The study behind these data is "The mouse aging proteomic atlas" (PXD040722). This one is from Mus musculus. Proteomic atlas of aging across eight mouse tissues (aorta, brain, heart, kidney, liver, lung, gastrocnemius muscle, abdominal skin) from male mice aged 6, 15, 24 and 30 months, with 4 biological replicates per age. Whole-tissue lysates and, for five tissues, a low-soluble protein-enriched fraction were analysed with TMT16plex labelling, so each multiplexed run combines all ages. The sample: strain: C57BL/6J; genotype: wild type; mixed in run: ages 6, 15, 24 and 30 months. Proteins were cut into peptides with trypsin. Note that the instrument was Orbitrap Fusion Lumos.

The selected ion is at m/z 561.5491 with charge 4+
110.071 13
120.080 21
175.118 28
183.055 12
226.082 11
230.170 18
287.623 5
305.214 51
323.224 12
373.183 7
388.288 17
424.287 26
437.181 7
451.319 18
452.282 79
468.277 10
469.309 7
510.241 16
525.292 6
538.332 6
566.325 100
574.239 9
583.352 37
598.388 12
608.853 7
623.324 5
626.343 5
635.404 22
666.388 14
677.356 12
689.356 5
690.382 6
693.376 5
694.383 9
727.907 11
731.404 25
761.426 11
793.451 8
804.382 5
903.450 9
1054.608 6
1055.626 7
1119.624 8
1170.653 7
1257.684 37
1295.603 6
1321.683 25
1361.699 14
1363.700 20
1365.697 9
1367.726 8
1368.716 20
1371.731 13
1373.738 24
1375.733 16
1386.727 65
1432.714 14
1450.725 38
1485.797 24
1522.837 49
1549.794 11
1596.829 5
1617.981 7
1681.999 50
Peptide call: [TMTpro]-FNQVESDK[TMTpro]LHM[Oxidation]DR
Match probability: 0.99
PTMs: a TMTpro tag on the N-terminus, a TMTpro tag on K8 and oxidation on M11; Theoretical neutral mass: 2242.1661 Da; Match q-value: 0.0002; Protein: Polypeptide N-acetylgalactosaminyltransferase 2 (Galnt2, Q6PB93); Residues: 103-115; Species: Mus musculus; Observed mass: 2242.167 Da
Assignments: y1 (175.118) | y3 (437.181) | y4 (574.239) | y4²⁺ (287.623) | y6 (1119.624) | y8 (1321.683) | y9 (1450.725) | y10 (1549.794) | b1 (452.282) | b2 (566.325) | b3 (694.383) | b4 (793.451) | y3-CH4SO (373.183) | y4-CH4SO (510.241) | y5-CH4SO (623.324) | y6-CH4SO (1055.626) | y7-CH4SO (1170.653) | y8-CH4SO (1257.684) | y9-CH4SO (1386.727) | y9-H2O (1432.714) | y10-CH4SO (1485.797) | b3-NH3 (677.356) | a1 (424.287) | a2 (538.332) | a3 (666.388) | imm. H (110.071) | imm. F (120.080) | tag ion (305.214)